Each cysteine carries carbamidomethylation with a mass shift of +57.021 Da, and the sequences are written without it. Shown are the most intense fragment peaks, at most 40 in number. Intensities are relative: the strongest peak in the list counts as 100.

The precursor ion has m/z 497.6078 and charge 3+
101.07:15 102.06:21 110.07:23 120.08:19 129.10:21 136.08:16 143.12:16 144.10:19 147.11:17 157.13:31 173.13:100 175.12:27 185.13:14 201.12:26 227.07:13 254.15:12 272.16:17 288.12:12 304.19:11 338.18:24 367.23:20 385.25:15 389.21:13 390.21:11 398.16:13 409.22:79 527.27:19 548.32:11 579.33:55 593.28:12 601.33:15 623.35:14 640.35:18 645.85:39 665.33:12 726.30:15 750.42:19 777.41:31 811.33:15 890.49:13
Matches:
1) TVATDIIHLHSQR: near certain
PTMs: none | Molecular formula: C64H107N21O20 | Precursor error: +1.0 ppm | Matched intensity: 47% | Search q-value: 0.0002 | Neutral mass: 1489.802 Da | Peptide ends: one end was not made by the enzyme | Order not fixed by the main ion series: T1-V2, T4-I6, S11-Q12
Peak identities: y1 = 175.12, y3 = 390.21, y4 = 527.27, y5 = 640.35, y6 = 777.41, y6^2+ = 389.21, y7 = 890.49, y11^2+ = 645.85, b2 = 201.12, b3 = 272.16, y10-18^2+ = 601.33, b3-18 = 254.15, a2 = 173.13, int ATD = 288.12, int LHS = 338.18, Imm-Q = 101.07, Imm-H = 110.07

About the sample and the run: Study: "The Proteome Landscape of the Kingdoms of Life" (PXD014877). Sample details: organism: Gallus gallus; fraction: high-pH fraction 7. Protease used: trypsin. The measurements used Q Exactive as the mass spectrometer and HCD for fragmentation.